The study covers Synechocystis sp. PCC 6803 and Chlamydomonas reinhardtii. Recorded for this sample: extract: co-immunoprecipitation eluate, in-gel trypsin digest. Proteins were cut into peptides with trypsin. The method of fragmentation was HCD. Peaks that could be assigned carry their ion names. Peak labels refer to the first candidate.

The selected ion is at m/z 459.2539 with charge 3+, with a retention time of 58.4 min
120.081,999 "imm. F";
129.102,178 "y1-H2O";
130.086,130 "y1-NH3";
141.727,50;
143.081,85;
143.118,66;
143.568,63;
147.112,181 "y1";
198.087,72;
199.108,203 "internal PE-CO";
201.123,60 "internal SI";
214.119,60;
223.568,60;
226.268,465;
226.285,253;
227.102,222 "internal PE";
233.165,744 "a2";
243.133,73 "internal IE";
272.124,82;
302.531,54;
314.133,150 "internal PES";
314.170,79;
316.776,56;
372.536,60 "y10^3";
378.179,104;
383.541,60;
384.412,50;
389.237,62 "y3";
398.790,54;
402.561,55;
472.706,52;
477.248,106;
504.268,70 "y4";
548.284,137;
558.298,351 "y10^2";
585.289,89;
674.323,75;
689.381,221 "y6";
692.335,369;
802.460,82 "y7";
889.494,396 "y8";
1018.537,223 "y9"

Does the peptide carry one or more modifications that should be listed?
Modifications to report: none.

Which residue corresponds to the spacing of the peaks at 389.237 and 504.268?
It works out to 115.031, which fits aspartate (D) (residue mass 115.027).

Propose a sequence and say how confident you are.
* FIPESIGKDIEK (99%)